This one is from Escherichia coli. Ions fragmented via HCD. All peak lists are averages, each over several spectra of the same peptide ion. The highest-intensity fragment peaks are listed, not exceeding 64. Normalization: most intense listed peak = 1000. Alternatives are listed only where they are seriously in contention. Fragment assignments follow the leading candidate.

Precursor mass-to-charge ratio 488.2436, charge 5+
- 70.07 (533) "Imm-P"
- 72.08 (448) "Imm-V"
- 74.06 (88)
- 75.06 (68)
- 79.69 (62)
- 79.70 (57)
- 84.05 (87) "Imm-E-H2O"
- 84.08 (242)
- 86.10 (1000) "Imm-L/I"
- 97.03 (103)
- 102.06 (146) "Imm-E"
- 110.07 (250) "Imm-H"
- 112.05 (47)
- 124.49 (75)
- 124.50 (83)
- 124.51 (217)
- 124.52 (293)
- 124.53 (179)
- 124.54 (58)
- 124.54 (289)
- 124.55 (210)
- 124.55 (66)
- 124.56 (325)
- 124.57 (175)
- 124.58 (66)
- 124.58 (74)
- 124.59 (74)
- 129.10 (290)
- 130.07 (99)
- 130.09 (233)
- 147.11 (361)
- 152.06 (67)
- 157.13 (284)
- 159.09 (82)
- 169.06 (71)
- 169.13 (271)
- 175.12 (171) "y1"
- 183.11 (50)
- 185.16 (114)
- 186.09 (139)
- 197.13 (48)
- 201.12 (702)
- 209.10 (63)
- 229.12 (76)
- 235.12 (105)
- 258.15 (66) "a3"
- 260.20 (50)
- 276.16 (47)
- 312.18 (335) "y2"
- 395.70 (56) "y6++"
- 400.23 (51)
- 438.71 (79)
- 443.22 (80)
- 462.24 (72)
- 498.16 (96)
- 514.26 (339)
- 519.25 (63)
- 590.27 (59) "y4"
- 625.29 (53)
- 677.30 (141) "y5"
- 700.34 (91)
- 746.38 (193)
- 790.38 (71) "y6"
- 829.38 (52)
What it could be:
* AVN(deam)GQVEILPM(ox)MYLALSYDHR (45%)
* AVN(deam)GQVEILPMM(ox)YLALSYDHR (45%)